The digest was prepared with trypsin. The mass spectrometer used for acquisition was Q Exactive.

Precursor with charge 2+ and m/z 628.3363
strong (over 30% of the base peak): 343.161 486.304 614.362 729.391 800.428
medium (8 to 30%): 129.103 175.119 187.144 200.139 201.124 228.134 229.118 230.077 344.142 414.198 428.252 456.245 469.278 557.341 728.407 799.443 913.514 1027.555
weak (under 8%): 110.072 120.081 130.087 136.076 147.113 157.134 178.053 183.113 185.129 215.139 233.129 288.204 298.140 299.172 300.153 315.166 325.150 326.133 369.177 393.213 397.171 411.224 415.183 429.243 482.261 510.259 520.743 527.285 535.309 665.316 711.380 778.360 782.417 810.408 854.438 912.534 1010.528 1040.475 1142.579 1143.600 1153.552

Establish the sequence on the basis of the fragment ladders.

The precursor at m/z 628.3363, charge 2+, has a neutral mass of 1254.658 Da.

From a start of water plus a proton (19.018), the y ions read from the C-terminal end:
y1 175.119: +156.101 = R
y2 288.204: +113.085 = L/I
y4 486.304: +198.100 = perhaps P + T (order unknown)
y5 557.341: +71.037 = A
y6 614.362: +57.021 = G
y7 729.391: +115.029 = a mass that would fit D
y8 800.428: +71.037 = A
y9 913.514: +113.086 = L/I
y10 1027.555: +114.041 = N
y11 1142.579: +115.024 = D
The last y ion falls 113.09 short of MH+, which corresponds to L/I

b series read N-terminus first; origin at a proton (1.007):
b2 229.118: +228.111 = perhaps D + L/I, or E + V, or M + P (order unknown)
b3 343.161: +114.043 = N
b4 456.245: +113.084 = L/I
b5 527.285: +71.040 = A

Putting the steps together: LDNLA<115.029>GA<198.100>LR. This is not a full sequence. Mass does not tell L from I, so L stands for either.

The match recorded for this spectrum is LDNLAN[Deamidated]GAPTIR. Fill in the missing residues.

N[Deamidated] accounts for the 115.029 gap (calc. 115.027).
PT accounts for the 198.100 gap (calc. 198.100).
The peptide's calculated mass is 1254.657 Da.

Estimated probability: 99%
Peak assignments: y1 = 175.119; y2 = 288.204; y4 = 486.304; y5 = 557.341; y6 = 614.362; y7 = 729.391; y8 = 800.428; y9 = 913.514; y10 = 1027.555; y11 = 1142.579; b2 = 229.118; b3 = 343.161; b4 = 456.245; b5 = 527.285; y4-NH3 = 469.278; y6-NH3²⁺ = 299.172; y7-H2O = 711.380; y8-H2O = 782.417; y10-NH3 = 1010.528; b3-H2O = 325.150; b3-NH3 = 326.133; b5-NH3 = 510.259; a2 = 201.124; a3 = 315.166; a4 = 428.252; LA-CO internal = 157.134; LA internal = 185.129; TI-CO internal = 187.144; NL-CO internal = 200.139; TI internal = 215.139; NL internal = 228.134; DN internal = 230.077; LAN[Deamidated] internal = 300.153; DNLA internal = 414.198